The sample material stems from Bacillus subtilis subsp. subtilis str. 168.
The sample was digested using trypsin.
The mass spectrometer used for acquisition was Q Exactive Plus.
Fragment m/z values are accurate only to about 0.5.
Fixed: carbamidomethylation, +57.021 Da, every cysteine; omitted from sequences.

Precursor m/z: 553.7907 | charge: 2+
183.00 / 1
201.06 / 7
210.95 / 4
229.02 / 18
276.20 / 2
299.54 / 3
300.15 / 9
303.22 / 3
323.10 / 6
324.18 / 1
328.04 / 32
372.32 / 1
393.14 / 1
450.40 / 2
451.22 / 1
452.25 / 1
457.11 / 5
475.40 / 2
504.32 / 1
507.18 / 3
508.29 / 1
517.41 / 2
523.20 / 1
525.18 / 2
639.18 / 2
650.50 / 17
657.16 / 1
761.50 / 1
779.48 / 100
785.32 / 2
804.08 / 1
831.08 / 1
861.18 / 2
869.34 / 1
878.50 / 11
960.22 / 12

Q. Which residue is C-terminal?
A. Lysine (K).

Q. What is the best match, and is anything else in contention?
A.
1) [Acetyl]-DAVESIFGVK [0.85]

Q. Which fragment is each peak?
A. 201.06 -> a_2, 210.95 -> b_2-18, 229.02 -> b_2, 300.15 -> a_3, 303.22 -> y_3, 328.04 -> b_3, 450.40 -> y_4, 457.11 -> b_4, 475.40 -> y_9^2, 639.18 -> b_6-18, 650.50 -> y_6, 779.48 -> y_7, 878.50 -> y_8, 960.22 -> b_9

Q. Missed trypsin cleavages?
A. There are none.

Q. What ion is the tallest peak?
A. It is y_7 at m/z 779.48: the last 7 residues (ESIFGVK), charge 1+.